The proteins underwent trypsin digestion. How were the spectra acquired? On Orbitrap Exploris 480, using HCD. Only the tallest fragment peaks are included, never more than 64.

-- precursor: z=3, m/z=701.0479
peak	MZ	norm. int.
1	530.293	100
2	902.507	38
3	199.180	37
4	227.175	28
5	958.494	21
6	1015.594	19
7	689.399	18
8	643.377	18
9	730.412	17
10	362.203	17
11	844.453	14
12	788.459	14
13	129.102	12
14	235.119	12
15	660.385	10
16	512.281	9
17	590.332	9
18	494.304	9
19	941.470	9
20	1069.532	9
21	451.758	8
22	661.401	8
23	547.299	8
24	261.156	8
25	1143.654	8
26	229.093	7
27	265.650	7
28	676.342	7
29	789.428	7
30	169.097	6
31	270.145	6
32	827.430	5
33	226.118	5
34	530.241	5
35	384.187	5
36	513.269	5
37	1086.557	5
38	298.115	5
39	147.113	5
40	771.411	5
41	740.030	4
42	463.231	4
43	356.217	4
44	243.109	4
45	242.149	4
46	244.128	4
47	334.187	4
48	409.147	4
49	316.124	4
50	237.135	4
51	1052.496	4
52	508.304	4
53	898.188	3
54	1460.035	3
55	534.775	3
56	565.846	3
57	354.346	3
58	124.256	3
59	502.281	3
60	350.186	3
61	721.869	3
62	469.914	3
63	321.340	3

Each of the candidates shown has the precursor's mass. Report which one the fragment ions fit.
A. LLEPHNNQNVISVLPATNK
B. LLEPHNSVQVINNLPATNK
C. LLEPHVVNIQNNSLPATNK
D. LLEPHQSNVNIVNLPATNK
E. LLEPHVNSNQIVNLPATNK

Selected: C, LLEPHVVNIQNNSLPATNK. How many b and y ions does each candidate match? 9 for A, 9 for B, 20 for C, 9 for D and 10 for E.

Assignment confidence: fairly high, 90%
Fragment matches:
  129.102 y1-H2O
  147.113 y1
  169.097 int PA
  199.180 a2
  227.175 b2
  229.093 int NN
  235.119 int PH
  237.135 int HV
  242.149 int IQ
  243.109 int QN
  244.128 y2-NH3
  261.156 y2
  265.650 y5^2
  270.145 int PAT
  298.115 int NNS-H2O
  316.124 int NNS
  334.187 int PHV
  356.217 b3
  362.203 y3
  384.187 int PATN
  451.758 b8^2
  463.231 int EPHV
  508.304 b9^2
  512.281 y5-H2O
  513.269 y5-NH3
  530.293 y5
  534.775 y10-H2O^2
  547.299 int PHVVN
  590.332 b5
  643.377 y6
  660.385 int PHVVNI
  661.401 a6
  689.399 b6
  730.412 y7
  788.459 b7
  827.430 y8-NH3
  844.453 y8
  902.507 b8
  941.470 y9-NH3
  958.494 y9
  1015.594 b9
  1069.532 y10-NH3
  1086.557 y10
  1143.654 b10